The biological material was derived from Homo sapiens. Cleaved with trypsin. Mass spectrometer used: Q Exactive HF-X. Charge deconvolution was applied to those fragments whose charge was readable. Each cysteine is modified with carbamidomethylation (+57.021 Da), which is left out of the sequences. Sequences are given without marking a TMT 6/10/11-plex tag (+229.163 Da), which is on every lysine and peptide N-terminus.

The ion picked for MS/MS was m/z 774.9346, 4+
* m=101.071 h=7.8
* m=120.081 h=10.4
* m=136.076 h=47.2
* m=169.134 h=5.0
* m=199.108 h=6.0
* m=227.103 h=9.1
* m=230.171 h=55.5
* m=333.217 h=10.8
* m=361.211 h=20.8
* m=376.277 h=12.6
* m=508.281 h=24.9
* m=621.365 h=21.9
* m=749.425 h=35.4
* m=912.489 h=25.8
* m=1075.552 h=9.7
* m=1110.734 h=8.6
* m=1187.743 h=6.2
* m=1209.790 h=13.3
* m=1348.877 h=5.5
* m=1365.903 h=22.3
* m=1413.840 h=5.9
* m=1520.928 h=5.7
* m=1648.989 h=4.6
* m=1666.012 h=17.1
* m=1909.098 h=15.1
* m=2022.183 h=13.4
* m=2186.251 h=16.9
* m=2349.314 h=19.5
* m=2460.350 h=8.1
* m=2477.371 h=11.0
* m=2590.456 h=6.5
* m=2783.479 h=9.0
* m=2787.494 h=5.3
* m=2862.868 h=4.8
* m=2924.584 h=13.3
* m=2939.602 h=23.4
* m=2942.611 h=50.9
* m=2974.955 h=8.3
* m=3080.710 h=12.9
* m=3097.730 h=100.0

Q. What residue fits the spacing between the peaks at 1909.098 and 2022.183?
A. Here the gap is 113.085, a match for leucine or isoleucine (L/I) with its residue mass of 113.084.

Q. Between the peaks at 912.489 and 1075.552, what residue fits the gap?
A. A difference of 163.063 is observed; it matches tyrosine (Y), residue mass 163.063.

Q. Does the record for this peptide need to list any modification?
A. No modifications to list.

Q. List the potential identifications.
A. {"MFLQYYLNEQGDRVYTLKK": "secure"}

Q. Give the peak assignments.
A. [(230.171, "tag ion"), (136.076, "immonium Y"), (749.425, "b4"), (912.489, "b5"), (508.281, "b2"), (1365.903, "y7"), (621.365, "b3"), (361.211, "b1"), (1666.012, "y10"), (1909.098, "y12"), (2022.183, "y13"), (376.277, "y1"), (333.217, "a1"), (120.081, "immonium F"), (1075.552, "b6"), (1110.734, "y5"), (101.071, "immonium Q"), (1520.928, "y9-NH3"), (1348.877, "y7-NH3"), (1648.989, "y10-NH3")]

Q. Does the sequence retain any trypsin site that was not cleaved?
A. Count: 2. Location: after R13 and K18.

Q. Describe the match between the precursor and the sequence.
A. The error is +0.2 ppm, given a calculated m/z of 774.9344.